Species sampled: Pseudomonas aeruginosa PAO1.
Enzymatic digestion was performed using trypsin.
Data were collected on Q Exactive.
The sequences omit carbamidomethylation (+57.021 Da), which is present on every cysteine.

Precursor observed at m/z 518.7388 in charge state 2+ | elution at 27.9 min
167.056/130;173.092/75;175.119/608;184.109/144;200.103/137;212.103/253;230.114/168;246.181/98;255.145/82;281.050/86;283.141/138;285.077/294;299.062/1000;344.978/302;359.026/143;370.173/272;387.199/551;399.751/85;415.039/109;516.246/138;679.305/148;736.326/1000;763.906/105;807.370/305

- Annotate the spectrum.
  y1 +R = 175.12 | y3 +PD = 387.20 | y4 +E = 516.25 | y5 +Y = 679.31 | y6 +G = 736.33 | y7 +A = 807.37 | b3 +AGT = 230.11 | y3-NH3 = 370.17 | b3-H2O = 212.10 | b4-H2O = 283.14 | internal TA = 173.09

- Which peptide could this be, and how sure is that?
  AGTAGYEPDR, 99%

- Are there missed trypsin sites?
  No missed cleavages.

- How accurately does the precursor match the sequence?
  m/z (calc) = 518.7383; error = +0.9 ppm.

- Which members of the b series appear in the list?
  b3.

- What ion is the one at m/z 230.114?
  m/z 230.114 is b3: the first 3 residues (AGT), charge 1+.